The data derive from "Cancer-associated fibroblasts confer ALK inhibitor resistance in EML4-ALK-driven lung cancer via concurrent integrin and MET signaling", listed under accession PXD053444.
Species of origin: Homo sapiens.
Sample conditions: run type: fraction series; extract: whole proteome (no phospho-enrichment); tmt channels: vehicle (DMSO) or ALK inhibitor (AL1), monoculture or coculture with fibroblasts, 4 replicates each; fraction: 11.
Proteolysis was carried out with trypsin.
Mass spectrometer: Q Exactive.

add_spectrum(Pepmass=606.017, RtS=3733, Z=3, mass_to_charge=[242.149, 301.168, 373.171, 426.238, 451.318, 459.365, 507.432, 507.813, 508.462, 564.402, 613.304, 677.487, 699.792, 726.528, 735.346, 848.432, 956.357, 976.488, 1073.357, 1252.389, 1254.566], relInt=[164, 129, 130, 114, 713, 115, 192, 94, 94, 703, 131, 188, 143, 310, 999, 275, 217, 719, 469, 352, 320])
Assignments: IQ internal 242.149, y1 451.318, y2 564.402, y3 677.487, b4 735.346, b5 848.432, b6 976.488
What it could be:
1. (tmtpro)-DEGEIQYLIK(tmtpro), 99%
Modified residues: a TMTpro tag on the N-terminus and a TMTpro tag on K10; Molecular formula: C70[13C]14H136N14[15N]4O25; Intensity explained: 57%; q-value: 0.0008; Protein: Chromodomain-helicase-DNA-binding protein 2 (CHD2, O14647); Location: 301-310; Organism: Homo sapiens; Residues the ladder does not order: D1-E4